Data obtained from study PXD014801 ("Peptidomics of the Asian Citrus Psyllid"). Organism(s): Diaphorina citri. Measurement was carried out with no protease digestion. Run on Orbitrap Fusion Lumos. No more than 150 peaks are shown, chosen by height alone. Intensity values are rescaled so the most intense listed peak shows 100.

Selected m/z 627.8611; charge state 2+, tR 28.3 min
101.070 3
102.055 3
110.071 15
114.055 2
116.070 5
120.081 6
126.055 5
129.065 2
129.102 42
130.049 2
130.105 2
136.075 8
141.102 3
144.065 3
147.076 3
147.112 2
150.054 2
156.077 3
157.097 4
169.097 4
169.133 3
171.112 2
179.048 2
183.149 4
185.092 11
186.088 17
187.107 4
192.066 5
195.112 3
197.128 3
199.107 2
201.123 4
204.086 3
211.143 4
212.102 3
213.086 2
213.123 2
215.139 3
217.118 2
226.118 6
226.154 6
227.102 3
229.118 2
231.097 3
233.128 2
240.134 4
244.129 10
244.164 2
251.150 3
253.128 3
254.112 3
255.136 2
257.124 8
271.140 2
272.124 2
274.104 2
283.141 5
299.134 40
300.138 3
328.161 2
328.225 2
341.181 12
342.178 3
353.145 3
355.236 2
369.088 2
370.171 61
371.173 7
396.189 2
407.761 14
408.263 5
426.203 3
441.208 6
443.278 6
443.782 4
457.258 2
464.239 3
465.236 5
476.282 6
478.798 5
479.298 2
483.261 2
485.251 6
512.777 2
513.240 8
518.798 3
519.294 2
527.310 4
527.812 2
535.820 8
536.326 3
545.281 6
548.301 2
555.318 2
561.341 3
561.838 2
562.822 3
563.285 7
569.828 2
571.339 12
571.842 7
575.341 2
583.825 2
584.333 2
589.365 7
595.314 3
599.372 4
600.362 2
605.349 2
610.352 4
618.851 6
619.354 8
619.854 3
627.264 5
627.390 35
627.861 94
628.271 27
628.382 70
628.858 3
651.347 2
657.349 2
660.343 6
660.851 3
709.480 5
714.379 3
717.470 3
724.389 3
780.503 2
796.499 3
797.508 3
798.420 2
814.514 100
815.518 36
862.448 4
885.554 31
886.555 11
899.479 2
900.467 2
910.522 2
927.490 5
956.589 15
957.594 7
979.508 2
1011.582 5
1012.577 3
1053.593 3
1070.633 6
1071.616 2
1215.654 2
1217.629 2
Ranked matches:
- [Acetyl]-AANAAPKLRTLS | 0.99
PTMs: acetylation on the N-terminus | Theoretical neutral mass: 1253.7092 Da | Precursor error: -1.2 ppm | Backbone bonds with an ion: 9 of 11
What each peak is:
- 114.055: b1
- 141.102: internal-AP-CO
- 157.097: a2
- 169.097: internal-AP
- 185.092: b2
- 186.088: internal-AN
- 197.128: internal-TL-H2O
- 201.123: y2-H2O
- 215.139: internal-TL
- 226.154: internal-PK
- 240.134: internal-AAP
- 257.124: internal-ANA
- 271.140: a3
- 299.134: b3
- 300.138: b3 isotope
- 328.161: internal-ANAA
- 342.178: a4
- 353.145: b4-NH3
- 370.171: b4
- 371.173: b4 isotope
- 407.761: y7 2+
- 408.263: y7 2+ isotope
- 441.208: b5
- 443.278: y8 2+
- 443.782: y8 2+ isotope
- 476.282: y4
- 478.798: y9 2+
- 479.298: y9 2+ isotope
- 518.798: b10 2+
- 527.310: y10-NH3 2+
- 527.812: y10-NH3 2+ isotope
- 535.820: y10 2+
- 536.326: y10 2+ isotope
- 562.822: y11-NH3 2+
- 571.339: y11 2+
- 571.842: y11 2+ isotope
- 575.341: b11 2+
- 589.365: y5
- 618.851: precursor-H2O 2+
- 619.354: precursor-NH3 2+
- 619.854: precursor-NH3 2+ isotope
- 627.861: precursor 2+
- 796.499: y7-H2O
- 814.514: y7
- 815.518: y7 isotope
- 885.554: y8
- 886.555: y8 isotope
- 956.589: y9
- 957.594: y9 isotope
- 1070.633: y10